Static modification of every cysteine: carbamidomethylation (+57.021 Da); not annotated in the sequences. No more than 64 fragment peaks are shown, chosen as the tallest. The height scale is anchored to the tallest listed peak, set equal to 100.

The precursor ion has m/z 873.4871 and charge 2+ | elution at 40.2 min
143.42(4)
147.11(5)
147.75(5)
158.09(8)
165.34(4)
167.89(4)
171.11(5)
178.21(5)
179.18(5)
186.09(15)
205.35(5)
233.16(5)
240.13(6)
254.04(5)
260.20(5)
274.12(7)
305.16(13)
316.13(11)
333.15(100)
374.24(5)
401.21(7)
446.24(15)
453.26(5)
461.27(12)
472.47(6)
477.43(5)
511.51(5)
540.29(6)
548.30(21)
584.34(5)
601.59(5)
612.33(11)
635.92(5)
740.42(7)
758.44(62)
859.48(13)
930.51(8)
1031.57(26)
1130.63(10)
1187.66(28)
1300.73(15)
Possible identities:
1. NAFILGVTATPLSSNIK 0.99
PTMs: none
Monoisotopic mass: 1744.9723 Da
Cleavages seen: 14 of 16
Source protein: Type III restriction enzyme, res subunit (Fjoh_2849, A5FG06)
Position in protein: 155-171
Order taken from the database: N1-A2, P11-L12
Annotated peaks: y1 = 147.11 | y2 = 260.20 | y3 = 374.24 | y4 = 461.27 | y5 = 548.30 | y7 = 758.44 | y8 = 859.48 | y9 = 930.51 | y10 = 1031.57 | y11 = 1130.63 | y12 = 1187.66 | y13 = 1300.73 | b2 = 186.09 | b3 = 333.15 | b4 = 446.24 | y7-H2O = 740.42 | b3-NH3 = 316.13 | a2 = 158.09 | a3 = 305.16 | int(LG) = 171.11 | int(PLSSNI) = 612.33

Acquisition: Sample organism: Flavobacterium johnsoniae UW101. Sample details: strain: UW101; material: soluble fraction; extract: SDS-PAGE gel bands, trypsin digest. Proteolysis: trypsin. What were the spectra measured on? Orbitrap Fusion Lumos.